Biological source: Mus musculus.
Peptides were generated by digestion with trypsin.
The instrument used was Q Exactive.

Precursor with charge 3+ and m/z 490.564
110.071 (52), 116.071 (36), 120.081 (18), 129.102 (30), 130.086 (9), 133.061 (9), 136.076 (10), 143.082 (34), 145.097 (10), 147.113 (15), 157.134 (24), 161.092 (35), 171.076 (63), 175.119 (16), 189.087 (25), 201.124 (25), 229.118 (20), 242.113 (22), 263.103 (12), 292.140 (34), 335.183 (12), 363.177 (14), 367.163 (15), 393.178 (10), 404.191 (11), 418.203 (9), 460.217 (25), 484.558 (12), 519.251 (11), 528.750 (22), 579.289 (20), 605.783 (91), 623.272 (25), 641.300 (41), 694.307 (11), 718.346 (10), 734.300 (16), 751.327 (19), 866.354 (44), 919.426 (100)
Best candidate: STAPGHPQDGSYPR
P(correct): 0.99
Calculated mass: 1468.6695 Da | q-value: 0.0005 | Species: Mus musculus | Precursor neutral mass: 1468.670 Da
Peak assignments:
110.071 → imm(H)
136.076 → imm(Y)
161.092 → a2
171.076 → b2-H2O
175.119 → y1
189.087 → b2
242.113 → b3-H2O
292.140 → int. PGH
363.177 → int. HPQ
404.191 → y11³⁺
460.217 → y8²⁺
484.558 → precursor-H2O³⁺
528.750 → y9²⁺
579.289 → y5
605.783 → y11²⁺
641.300 → y12²⁺
919.426 → y8